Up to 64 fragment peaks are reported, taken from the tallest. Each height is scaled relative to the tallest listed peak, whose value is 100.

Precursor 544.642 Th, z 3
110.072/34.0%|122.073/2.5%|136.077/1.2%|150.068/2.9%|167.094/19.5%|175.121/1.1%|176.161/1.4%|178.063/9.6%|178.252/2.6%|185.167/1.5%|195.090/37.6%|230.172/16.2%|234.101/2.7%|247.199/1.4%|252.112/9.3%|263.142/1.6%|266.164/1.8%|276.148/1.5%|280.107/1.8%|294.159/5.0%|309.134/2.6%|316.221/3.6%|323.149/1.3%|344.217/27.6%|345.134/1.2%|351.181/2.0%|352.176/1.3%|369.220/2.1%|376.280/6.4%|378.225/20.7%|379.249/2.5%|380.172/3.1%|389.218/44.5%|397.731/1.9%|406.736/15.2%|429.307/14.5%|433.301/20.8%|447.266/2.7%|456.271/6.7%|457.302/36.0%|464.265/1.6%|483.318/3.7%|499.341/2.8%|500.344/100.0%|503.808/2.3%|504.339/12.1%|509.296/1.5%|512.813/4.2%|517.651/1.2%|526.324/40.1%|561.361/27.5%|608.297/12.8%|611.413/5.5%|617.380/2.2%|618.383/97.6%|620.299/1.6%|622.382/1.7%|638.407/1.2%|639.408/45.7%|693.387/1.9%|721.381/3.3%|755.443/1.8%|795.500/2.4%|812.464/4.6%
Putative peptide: [+229.1629]-NIC[+47.9847]LVGHGGAGK[+229.1629]
Match probability: 0.90
Monoisotopic mass: 1630.8867 Da | Share of listed intensity explained: 59% | Cleavages seen: 11 of 11 | Protein match: Elongation factor G (Dhaf_2972, B8FYS2) | Residues: 11-22 | Organism: Desulfitobacterium hafniense | Measured neutral mass: 1630.904 Da | Order not fixed by the main ion series: none
Peak annotations:
110.072/34.0% H immonium|122.073/2.5% unassigned|136.077/1.2% unassigned|150.068/2.9% unassigned|167.094/19.5% internal GH-CO|175.121/1.1% unassigned|176.161/1.4% unassigned|178.063/9.6% unassigned|178.252/2.6% unassigned|185.167/1.5% unassigned|195.090/37.6% internal GH|230.172/16.2% whole tag|234.101/2.7% unassigned|247.199/1.4% unassigned|252.112/9.3% internal GHG|263.142/1.6% unassigned|266.164/1.8% unassigned|276.148/1.5% unassigned|280.107/1.8% unassigned|294.159/5.0% internal VGH|309.134/2.6% internal GHGG|316.221/3.6% a1+|323.149/1.3% internal HGGA|344.217/27.6% b1+|345.134/1.2% unassigned|351.181/2.0% internal VGHG|352.176/1.3% unassigned|369.220/2.1% unassigned|376.280/6.4% y1+|378.225/20.7% y6++|379.249/2.5% unassigned|380.172/3.1% unassigned|389.218/44.5% unassigned|397.731/1.9% unassigned|406.736/15.2% y7++|429.307/14.5% a2+|433.301/20.8% y2+|447.266/2.7% unassigned|456.271/6.7% y8++|457.302/36.0% b2+|464.265/1.6% unassigned|483.318/3.7% unassigned|499.341/2.8% unassigned|500.344/100.0% unassigned|503.808/2.3% unassigned|504.339/12.1% y3+|509.296/1.5% unassigned|512.813/4.2% y9++|517.651/1.2% unassigned|526.324/40.1% unassigned|561.361/27.5% y4+|608.297/12.8% b3+|611.413/5.5% unassigned|617.380/2.2% unassigned|618.383/97.6% y5+|620.299/1.6% unassigned|622.382/1.7% unassigned|638.407/1.2% unassigned|639.408/45.7% unassigned|693.387/1.9% a4+|721.381/3.3% b4+|755.443/1.8% y6+|795.500/2.4% unassigned|812.464/4.6% y7+

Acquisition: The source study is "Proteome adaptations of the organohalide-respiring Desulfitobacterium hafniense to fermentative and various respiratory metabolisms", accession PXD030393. Sample from Desulfitobacterium hafniense DCB-2. Experimental condition: strain: DCB-2; material: cells; extract: OFF-Gel peptide fraction; fraction: 09. Protease used: trypsin. For these measurements the instrument was Orbitrap Fusion Lumos and fragmentation was done by HCD.